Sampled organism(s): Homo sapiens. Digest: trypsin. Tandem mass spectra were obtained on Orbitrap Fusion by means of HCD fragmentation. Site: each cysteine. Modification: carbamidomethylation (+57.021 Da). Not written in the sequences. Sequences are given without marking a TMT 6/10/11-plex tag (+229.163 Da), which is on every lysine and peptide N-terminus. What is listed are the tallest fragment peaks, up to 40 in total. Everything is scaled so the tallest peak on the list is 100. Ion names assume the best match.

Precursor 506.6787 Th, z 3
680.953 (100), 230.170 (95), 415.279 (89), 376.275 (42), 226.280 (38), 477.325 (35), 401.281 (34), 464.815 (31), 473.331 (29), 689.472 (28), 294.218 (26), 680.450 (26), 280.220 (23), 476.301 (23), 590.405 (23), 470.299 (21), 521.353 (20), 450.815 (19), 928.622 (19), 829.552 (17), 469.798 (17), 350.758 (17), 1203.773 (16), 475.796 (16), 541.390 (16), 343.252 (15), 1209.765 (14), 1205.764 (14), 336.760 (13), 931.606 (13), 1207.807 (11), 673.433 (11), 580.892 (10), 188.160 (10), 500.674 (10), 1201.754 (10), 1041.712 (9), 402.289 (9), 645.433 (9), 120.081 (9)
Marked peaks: 230.17 is tag ion, 294.22 is b1^2, 350.76 is b2^2, 376.28 is y1, 415.28 is b3^2, 464.82 is b4^2, 477.33 is y2, 500.67 is precursor-H2O^3, 521.35 is b5^2, 590.41 is y3, 689.47 is y4, 829.55 is b3, 928.62 is b4, 931.61 is y6, 1041.71 is b5
Putative peptide: KLEVLTK (confidence 0.99)
Modifications: only the fixed ones; Elemental formula: C62[13C]12H131N12[15N]3O17; Cleavages seen: 6 of 6; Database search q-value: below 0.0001; Protein's organism: Homo sapiens; Precursor neutral mass: 1517.014 Da; Stretches of unproven order: none